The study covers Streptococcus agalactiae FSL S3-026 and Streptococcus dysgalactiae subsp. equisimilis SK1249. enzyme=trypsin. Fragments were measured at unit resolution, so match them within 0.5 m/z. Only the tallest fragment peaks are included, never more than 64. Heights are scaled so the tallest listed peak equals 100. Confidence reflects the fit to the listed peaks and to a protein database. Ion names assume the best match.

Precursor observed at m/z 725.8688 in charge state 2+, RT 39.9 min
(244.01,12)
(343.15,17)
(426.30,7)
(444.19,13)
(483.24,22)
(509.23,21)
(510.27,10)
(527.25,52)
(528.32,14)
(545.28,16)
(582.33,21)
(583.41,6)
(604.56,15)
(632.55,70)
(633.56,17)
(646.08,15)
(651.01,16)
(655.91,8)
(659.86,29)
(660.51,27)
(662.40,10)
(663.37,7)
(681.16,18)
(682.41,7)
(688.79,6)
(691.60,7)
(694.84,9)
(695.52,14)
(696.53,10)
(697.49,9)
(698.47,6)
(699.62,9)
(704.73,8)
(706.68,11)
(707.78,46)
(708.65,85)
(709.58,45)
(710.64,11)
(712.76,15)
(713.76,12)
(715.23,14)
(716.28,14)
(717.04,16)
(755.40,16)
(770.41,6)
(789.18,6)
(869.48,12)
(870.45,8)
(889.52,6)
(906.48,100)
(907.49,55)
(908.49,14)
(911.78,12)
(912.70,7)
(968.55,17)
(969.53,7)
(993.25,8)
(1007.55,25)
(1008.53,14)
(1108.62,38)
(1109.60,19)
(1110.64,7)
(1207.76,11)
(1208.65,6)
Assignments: y4 = 483.24, y5 +V = 582.33, y8 +PQV = 906.48, y9 +T = 1007.55, y10 +T = 1108.62, y11 +V = 1207.76, y11^2+ = 604.56, b2 +DQ = 244.01, b3 +V = 343.15, b4 +T = 444.19, b5 +T = 545.28, b7 +PQ = 770.41, b8 +V = 869.48, b9 +V = 968.55, y8-NH3 = 889.52, b4-H2O = 426.30, b5-H2O = 527.25, precursor-H2O^2+ = 717.04, y5 isotope = 583.41, b8 isotope = 870.45, y8 isotope = 907.49, b9 isotope = 969.53, y9 isotope = 1008.53, y10 isotope = 1109.60, y11 isotope = 1208.65
Best hit: DQVTTPQVVNHVN
P(correct): 99%
Chemical formula: C61H99N19O22
Error: +1.3 ppm
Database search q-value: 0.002